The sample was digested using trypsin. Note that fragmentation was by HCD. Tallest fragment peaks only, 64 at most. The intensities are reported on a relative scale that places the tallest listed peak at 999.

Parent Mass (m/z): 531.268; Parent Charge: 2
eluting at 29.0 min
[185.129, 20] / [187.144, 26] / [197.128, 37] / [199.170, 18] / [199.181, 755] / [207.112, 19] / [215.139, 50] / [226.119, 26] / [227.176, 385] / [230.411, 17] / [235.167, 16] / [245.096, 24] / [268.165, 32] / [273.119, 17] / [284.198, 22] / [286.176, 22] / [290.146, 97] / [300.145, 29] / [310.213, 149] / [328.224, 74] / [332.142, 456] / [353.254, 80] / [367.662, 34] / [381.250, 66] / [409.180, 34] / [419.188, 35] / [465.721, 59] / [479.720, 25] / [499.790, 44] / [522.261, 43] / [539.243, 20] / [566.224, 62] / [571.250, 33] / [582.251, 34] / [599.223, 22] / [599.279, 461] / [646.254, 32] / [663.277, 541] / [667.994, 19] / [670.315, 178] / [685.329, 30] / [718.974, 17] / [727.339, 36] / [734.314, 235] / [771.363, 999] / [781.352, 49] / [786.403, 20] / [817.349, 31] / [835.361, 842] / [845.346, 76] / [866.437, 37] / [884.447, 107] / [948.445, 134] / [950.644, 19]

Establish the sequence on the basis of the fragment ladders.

The precursor at m/z 531.268 with charge 2+ has a neutral mass of 1060.521 Da.

y series, read from the C-terminus, beginning at water plus a proton (19.018):
y2 290.146: +271.128 = a gap that could be D + R
y3 419.188: +129.042 = E
y4 566.224: +147.036 = M(+15.99)
y5 663.277: +97.053 = P
y6 734.314: +71.037 = A
y7 835.361: +101.047 = T
y8 948.445: +113.084 = L/I
Between the last y ion and the whole peptide (MH+): 113.08 = L/I

b-ion series, N-terminus onward, starting at 1.007 (a proton):
b2 227.176: +226.169 = perhaps L/I + L/I
b3 328.224: +101.048 = T

Result: LLTAPM[+15.9949]E<gap 271.128>, incomplete where a mass is shown. Leu and Ile weigh the same, so both are written L.

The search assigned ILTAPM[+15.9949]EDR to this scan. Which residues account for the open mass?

271.128 Da is DR, whose residues add up to 271.128.
Total: 1060.522 Da calculated, 1060.521 Da from the precursor.

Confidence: 99%
Peak labels: 187.144 (int(LT-CO)), 197.128 (int(LT-H2O)), 199.181 (a2), 215.139 (int(LT)), 227.176 (b2), 245.096 (int(PM[+15.9949])), 268.165 (int(LTA-H2O)), 273.119 (y2-NH3), 286.176 (int(LTA)), 290.146 (y2), 300.145 (y5-CH4SO++), 310.213 (b3-H2O), 328.224 (b3), 332.142 (y5++), 367.662 (y6++), 381.250 (b4-H2O), 409.180 (y7-H2O++), 419.188 (y3), 465.721 (y8-H2O++), 522.261 (prec-H2O++), 566.224 (y4), 599.279 (y5-CH4SO), 646.254 (y5-NH3), 663.277 (y5), 670.315 (y6-CH4SO), 734.314 (y6), 771.363 (y7-CH4SO), 817.349 (y7-H2O), 835.361 (y7), 884.447 (y8-CH4SO), 948.445 (y8)